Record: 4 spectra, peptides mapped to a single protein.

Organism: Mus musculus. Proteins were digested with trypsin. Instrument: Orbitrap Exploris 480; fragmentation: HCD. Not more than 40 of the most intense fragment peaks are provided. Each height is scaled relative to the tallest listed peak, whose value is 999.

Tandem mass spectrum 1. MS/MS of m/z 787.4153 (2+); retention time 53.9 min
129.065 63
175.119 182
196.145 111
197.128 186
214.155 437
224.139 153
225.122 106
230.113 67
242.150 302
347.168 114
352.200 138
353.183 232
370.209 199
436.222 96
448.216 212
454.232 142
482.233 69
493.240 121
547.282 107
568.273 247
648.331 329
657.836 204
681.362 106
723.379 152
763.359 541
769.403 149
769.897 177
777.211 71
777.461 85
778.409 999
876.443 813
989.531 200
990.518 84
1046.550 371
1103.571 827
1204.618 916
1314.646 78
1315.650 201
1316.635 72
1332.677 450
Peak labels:
- parent-H2O 2+, 778.409
- y12, 1204.618
- y11, 1103.571
- y8, 876.443
- y7, 763.359
- y13, 1332.677
- a2, 214.155
- y10, 1046.550
- y6, 648.331
- b2, 242.150
- b6-NH3, 568.273
- b3-NH3, 353.183
- y4, 448.216
- y13-H2O 2+, 657.836
- y13-NH3, 1315.650
- y9, 989.531
- b3, 370.209
- y1, 175.119
- b2-H2O, 224.139
- y14 2+, 723.379
- b4-NH3, 454.232
- b3-H2O, 352.200
- y3, 347.168
- y5, 547.282
- b2-NH3, 225.122
- b7-NH3, 681.362
- internal-QT, 230.113
Candidate: QLQTGGIIDTVTGDR
ID confidence: 0.99

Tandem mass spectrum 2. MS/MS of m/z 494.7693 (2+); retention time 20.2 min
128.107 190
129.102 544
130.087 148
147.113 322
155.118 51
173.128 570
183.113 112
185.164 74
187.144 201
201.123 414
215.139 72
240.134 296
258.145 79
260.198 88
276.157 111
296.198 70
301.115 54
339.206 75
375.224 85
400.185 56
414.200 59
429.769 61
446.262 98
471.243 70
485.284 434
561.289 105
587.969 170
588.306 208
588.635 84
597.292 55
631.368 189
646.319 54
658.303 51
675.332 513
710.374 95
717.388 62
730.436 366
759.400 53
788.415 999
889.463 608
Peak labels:
- y7, 788.415
- y8, 889.463
- a2, 173.128
- y1-H2O, 129.102
- y6, 675.332
- b2, 201.123
- y1, 147.113
- internal-TL-CO, 187.144
- y1-NH3, 130.087
- b2-H2O, 183.113
- y2, 276.157
- y5, 561.289
- y4, 446.262
- y3, 375.224
- y2-H2O, 258.145
- internal-TL, 215.139
- b3-H2O, 296.198
- internal-LNDA, 414.200
- internal-NDAV, 400.185
- b6-NH3, 597.292
- internal-NDA, 301.115
- y6-NH3, 658.303
Candidate: VTLNDAVEK
ID confidence: 0.99

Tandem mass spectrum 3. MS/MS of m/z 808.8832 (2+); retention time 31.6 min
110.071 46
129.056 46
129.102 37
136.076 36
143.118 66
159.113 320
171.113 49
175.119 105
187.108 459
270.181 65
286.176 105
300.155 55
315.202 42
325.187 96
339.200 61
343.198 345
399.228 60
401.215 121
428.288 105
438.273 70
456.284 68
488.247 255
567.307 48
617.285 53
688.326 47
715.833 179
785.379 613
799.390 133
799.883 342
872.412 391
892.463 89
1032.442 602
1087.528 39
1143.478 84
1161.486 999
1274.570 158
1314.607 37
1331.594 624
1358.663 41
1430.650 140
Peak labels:
- y10, 1161.486
- y12, 1331.594
- y7, 785.379
- y9, 1032.442
- b2, 187.108
- y8, 872.412
- b4, 343.198
- parent-H2O 2+, 799.883
- a2, 159.113
- y4, 488.247
- y13 2+, 715.833
- y11, 1274.570
- y13, 1430.650
- y3, 401.215
- a5, 428.288
- b3, 286.176
- y1, 175.119
- b4-H2O, 325.187
- y10-H2O, 1143.478
- b5-H2O, 438.273
- b5, 456.284
- internal-GI-CO, 143.118
- internal-VGI, 270.181
- internal-GIE, 300.155
- y5, 617.285
- internal-GI, 171.113
- y6, 688.326
- a4, 315.202
Candidate: SVVGIEC(cam)SPAESPER
ID confidence: 0.99

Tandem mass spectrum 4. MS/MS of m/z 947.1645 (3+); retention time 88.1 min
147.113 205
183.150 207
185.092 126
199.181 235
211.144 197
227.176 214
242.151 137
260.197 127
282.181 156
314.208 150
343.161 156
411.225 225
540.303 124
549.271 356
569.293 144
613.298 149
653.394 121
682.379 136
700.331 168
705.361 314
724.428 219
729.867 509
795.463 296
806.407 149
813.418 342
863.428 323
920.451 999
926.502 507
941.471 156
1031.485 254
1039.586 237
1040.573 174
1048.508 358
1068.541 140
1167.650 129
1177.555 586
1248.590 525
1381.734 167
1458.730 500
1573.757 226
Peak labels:
- y9, 920.451
- y11, 1177.555
- y12, 1248.590
- y14 2+, 729.867
- b9, 926.502
- y14, 1458.730
- y10, 1048.508
- y4, 549.271
- y8, 863.428
- y6, 705.361
- b8, 795.463
- y10-NH3, 1031.485
- b10, 1039.586
- a2, 199.181
- y15, 1573.757
- internal-PELA, 411.225
- b7, 724.428
- b2, 227.176
- internal-PL-CO, 183.150
- y1, 147.113
- internal-PL, 211.144
- b13, 1381.734
- internal-PLA, 282.181
- internal-QVD, 343.161
- b3, 314.208
- internal-PELAAM, 613.298
- y7, 806.407
- internal-IQ, 242.151
- b11, 1167.650
- y2, 260.197
- internal-SP, 185.092
- b5, 540.303
- b6, 653.394
Candidate: LISPELAAMIQVDPLAEQGGTGVC(cam)ELK
ID confidence: 0.90

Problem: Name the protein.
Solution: Microtubule-actin cross-linking factor 1, isoforms 1/2/3/4 (Macf1, Q9QXZ0).